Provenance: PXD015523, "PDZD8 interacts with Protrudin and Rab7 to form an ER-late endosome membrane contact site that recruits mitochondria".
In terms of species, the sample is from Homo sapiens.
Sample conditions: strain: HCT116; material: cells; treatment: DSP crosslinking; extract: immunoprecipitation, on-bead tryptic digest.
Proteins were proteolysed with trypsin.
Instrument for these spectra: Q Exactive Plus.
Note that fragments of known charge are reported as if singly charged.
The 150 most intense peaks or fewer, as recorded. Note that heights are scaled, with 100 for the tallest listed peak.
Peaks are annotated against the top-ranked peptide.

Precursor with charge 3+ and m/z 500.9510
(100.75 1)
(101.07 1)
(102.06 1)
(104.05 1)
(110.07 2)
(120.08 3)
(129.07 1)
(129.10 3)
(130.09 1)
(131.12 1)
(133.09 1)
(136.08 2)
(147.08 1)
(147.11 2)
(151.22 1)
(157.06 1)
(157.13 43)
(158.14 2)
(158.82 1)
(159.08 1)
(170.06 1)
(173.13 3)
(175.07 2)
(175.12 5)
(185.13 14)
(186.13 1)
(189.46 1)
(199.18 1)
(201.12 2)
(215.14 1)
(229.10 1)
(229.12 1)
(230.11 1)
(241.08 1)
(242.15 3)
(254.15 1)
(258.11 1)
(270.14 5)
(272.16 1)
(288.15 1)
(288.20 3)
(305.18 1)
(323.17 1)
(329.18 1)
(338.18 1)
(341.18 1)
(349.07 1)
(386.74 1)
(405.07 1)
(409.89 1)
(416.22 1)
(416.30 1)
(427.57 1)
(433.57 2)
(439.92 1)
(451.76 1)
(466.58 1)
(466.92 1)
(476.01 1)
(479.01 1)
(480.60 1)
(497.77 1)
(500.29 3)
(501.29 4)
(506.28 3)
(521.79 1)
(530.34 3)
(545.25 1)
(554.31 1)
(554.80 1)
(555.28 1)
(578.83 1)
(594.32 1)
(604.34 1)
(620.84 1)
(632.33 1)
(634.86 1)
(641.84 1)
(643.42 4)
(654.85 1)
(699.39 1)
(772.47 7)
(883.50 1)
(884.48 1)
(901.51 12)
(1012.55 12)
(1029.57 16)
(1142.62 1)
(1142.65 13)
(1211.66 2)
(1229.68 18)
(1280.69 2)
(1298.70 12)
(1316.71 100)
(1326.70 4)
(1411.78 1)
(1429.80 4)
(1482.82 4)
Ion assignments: 101.07 [Q immonium], 102.06 [E immonium], 147.08 [internal-SS-CO], 157.06 [internal-SS-H2O], 157.13 [a2], 158.14 [a2 isotope], 173.13 [internal-LS-CO], 175.07 [internal-SS], 175.12 [y1], 185.13 [b2], 186.13 [b2 isotope], 201.12 [internal-LS], 230.11 [internal-QE-CO], 242.15 [internal-LQ], 254.15 [b3-H2O], 258.11 [internal-QE], 270.14 [internal-LSS-H2O], 272.16 [b3], 288.15 [internal-LSS], 288.20 [y2], 329.18 [internal-SLQ], 341.18 [b4-H2O], 386.74 [y6(2+)], 416.22 [internal-SSLQ], 416.30 [y3], 506.28 [y8-H2O(2+)], 530.34 [y4], 643.42 [y5], 772.47 [y6], 883.50 [y7-H2O], 884.48 [y7-NH3], 901.51 [y7], 1012.55 [y8-NH3], 1029.57 [y8], 1142.65 [y9], 1211.66 [y10-H2O], 1229.68 [y10], 1298.70 [y11-H2O], 1316.71 [y11], 1411.78 [y12-H2O], 1429.80 [y12]
Top hit: ALSSLQEELNKLR
Match confidence: confident
Other candidates: nothing close
PTMs: none
Molecular formula: C64H113N19O22
Calculated mass: 1499.8308 Da
Error: +0.3 ppm
Intensity explained: 86%
Bond coverage: 12 of 12
Protein: Cell cycle progression protein 1 (CCPG1, Q9ULG6)
Protein positions: 320-332
Taxon: Homo sapiens